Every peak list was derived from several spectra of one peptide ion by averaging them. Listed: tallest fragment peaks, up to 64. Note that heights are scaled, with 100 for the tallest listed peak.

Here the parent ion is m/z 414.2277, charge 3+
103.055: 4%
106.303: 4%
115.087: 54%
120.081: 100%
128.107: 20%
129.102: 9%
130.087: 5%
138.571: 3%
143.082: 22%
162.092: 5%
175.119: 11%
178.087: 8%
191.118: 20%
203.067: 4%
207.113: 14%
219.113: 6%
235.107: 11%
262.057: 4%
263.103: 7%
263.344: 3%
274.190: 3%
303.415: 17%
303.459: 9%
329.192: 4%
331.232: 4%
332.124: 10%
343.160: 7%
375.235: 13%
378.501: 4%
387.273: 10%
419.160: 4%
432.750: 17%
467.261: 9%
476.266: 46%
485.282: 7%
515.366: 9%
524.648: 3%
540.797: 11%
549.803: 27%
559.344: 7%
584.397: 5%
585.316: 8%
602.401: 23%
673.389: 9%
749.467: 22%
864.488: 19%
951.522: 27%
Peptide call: AAFSDFSKLVR (0.99)
Modified residues: none; Chemical formula: C57H89N15O16; Theoretical neutral mass: 1239.6612 Da; Matched intensity: 77%; Protein's organism: Escherichia coli
Peak assignments: {"175.119": "y(1)", "274.190": "y(2)", "387.273": "y(3)", "515.366": "y(4)", "602.401": "y(5)", "749.467": "y(6)", "375.235": "y(6)++", "864.488": "y(7)", "432.750": "y(7)++", "951.522": "y(8)", "476.266": "y(8)++", "549.803": "y(9)++", "585.316": "y(10)++", "143.082": "b(2)", "584.397": "y(5)-H2O", "467.261": "y(8)-H2O++", "540.797": "y(9)-H2O++", "115.087": "a(2)", "191.118": "internal AF-CO", "203.067": "internal SD", "207.113": "internal FS-CO", "219.113": "internal AF", "235.107": "internal FS", "263.103": "internal DF", "120.081": "immonium F"}

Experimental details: Taxon: Escherichia coli. Ion dissociation was performed by HCD.